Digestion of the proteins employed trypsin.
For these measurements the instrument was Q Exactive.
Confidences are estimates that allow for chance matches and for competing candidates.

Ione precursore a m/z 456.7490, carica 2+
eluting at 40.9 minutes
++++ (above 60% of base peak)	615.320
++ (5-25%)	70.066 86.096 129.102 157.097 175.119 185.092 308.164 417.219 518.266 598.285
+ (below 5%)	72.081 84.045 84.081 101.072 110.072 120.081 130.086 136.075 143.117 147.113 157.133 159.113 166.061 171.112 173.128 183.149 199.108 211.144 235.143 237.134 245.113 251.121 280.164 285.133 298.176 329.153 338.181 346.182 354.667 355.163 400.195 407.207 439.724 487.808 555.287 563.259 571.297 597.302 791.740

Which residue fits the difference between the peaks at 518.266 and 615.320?
The residue matching the gap of 97.054 is proline (P), residue mass 97.053.

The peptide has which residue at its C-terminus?
Residue: arginine (R).

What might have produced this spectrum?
{"SPLPTANGR": "99%"}

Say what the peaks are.
mz,ion
175.119,y1
346.182,y3
417.219,y4
518.266,y5
615.320,y6
308.164,y6²⁺
185.092,b2
298.176,b3
329.153,y3-NH3
400.195,y4-NH3
251.121,y5-NH3²⁺
280.164,b3-H2O
157.097,a2
171.112,internal-PT-CO
183.149,internal-PL-CO
199.108,internal-PT
211.144,internal-PL
70.066,P immonium
86.096,L/I immonium